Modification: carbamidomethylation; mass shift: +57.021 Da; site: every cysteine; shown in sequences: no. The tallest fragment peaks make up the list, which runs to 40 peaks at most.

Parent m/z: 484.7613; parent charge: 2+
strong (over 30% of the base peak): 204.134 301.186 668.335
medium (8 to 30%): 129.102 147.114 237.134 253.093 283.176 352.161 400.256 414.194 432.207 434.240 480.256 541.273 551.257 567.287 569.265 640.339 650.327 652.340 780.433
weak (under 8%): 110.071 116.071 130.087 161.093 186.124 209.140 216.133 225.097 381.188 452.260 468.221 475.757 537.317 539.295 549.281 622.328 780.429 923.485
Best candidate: TSKDHVPGK
Assignment confidence: 0.99
Other contenders: n/a
PTMs: none; Chemical formula: C41H69N13O14; Theoretical neutral mass: 967.5087 Da; Precursor mass error: -0.7 ppm; Bond coverage: 8 of 8; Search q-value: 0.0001; From protein: Uncharacterized protein (U3KPB9); Protein positions: 118-126; Precursor neutral mass: 967.508 Da
Ion assignments: 110.071 -> Imm-H, 129.102 -> y1-18, 130.087 -> y1-17, 147.114 -> y1, 161.093 -> a2, 186.124 -> y2-18, 204.134 -> y2, 209.140 -> int. HV-28, 216.133 -> int. SK, 225.097 -> int. DH-28, 237.134 -> int. HV, 253.093 -> int. DH, 283.176 -> y3-18, 301.186 -> y3, 352.161 -> int. DHV, 381.188 -> int. KDH, 400.256 -> y4, 414.194 -> b4-18, 432.207 -> b4, 434.240 -> y8^2, 468.221 -> int. SKDH, 475.757 -> precursor-18^2, 480.256 -> int. KDHV, 537.317 -> y5, 541.273 -> a5, 551.257 -> b5-18, 569.265 -> b5, 640.339 -> a6, 650.327 -> b6-18, 652.340 -> y6, 668.335 -> b6, 780.433 -> y7

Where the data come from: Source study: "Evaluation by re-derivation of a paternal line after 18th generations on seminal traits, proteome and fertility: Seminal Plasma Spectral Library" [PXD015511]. The sample derives from Oryctolagus cuniculus. The sample: strain: paternal line R; material: seminal plasma; extract: 1D SDS-PAGE gel slices, in-gel trypsin digest. Proteins were proteolysed with trypsin. The mass spectrometer was TripleTOF 5600.